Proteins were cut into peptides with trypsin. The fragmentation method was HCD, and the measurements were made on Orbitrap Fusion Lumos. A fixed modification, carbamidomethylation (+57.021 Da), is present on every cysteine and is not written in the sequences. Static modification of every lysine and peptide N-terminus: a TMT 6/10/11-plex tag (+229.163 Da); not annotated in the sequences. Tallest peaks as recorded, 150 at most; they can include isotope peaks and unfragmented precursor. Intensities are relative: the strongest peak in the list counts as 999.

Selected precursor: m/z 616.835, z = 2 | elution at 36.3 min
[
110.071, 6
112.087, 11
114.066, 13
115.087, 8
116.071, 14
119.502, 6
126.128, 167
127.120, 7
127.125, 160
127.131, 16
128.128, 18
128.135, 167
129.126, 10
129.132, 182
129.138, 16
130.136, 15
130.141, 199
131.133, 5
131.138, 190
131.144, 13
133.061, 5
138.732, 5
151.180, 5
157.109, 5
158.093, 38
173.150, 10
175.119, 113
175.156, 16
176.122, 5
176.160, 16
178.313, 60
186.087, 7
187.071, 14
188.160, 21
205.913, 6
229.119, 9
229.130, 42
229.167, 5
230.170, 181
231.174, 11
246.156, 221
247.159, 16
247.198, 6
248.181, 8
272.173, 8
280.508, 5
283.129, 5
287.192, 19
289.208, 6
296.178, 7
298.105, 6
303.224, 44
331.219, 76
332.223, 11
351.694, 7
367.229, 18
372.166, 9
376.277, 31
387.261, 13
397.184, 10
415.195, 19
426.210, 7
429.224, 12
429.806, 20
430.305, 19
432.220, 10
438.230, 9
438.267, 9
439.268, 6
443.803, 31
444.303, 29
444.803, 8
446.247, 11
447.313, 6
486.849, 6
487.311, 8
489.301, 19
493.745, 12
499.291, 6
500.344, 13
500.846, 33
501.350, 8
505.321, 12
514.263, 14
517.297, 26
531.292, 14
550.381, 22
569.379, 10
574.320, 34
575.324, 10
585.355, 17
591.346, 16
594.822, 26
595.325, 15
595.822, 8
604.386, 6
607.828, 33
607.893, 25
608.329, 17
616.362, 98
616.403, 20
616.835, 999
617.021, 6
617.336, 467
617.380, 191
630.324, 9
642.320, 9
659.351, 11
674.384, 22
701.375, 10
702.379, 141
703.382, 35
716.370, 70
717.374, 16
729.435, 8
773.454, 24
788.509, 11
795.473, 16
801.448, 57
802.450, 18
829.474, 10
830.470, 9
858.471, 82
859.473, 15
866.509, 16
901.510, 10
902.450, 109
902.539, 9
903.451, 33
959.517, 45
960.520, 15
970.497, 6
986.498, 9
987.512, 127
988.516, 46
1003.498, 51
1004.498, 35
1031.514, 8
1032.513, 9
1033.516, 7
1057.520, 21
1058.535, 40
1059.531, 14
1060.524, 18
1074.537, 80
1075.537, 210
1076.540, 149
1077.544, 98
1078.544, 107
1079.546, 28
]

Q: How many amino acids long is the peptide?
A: Length: 9 residues.

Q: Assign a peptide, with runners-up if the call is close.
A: TWGQVGEAR
Conf.: 0.99

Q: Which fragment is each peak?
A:
imm. R-NH3: 112.09
tag reporter: 126.13
tag reporter: 127.12
tag reporter: 127.13
tag reporter: 127.13
tag reporter: 128.13
tag reporter: 128.14
tag reporter: 129.13
tag reporter: 129.13
tag reporter: 129.14
tag reporter: 130.14
tag reporter: 130.14
tag reporter: 131.13
tag reporter: 131.14
tag reporter: 131.14
y1-H2O: 157.11
y1-NH3: 158.09
y1: 175.12
y1 M+1: 176.12
internal GQ: 186.09
internal GE: 187.07
y2-NH3: 229.13
whole tag: 230.17
whole tag M+1: 231.17
y2: 246.16
y2 M+1: 247.16
a1: 303.22
b1: 331.22
b1 M+1: 332.22
internal WGQ: 372.17
y4-NH3: 415.20
y4: 432.22
a2: 489.30
b2-H2O: 499.29
y5-NH3: 514.26
b2: 517.30
y5: 531.29
b3: 574.32
b3 M+1: 575.32
prec-H2O^2+: 607.83
prec-H2O^2+ M+1: 608.33
prec^2+: 616.84
prec^2+ M+1: 617.34
y6-NH3: 642.32
y6: 659.35
a4: 674.38
b4: 702.38
b4 M+1: 703.38
y7: 716.37
y7 M+1: 717.37
a5: 773.45
b5: 801.45
b5 M+1: 802.45
a6: 830.47
b6: 858.47
b6 M+1: 859.47
y8: 902.45
y8 M+1: 903.45
a7: 959.52
a7 M+1: 960.52
b7: 987.51
b7 M+1: 988.52

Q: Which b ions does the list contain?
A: b1, b2, b3, b4, b5, b6 and b7.

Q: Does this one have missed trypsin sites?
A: Count: 0.

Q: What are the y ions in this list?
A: y1, y2, y4, y5, y6, y7 and y8.

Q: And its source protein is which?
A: Chaperone protein dnaJ 13 (ATJ13, Q39079), residues 406 to 414; it is shared, with other genes numbering 2.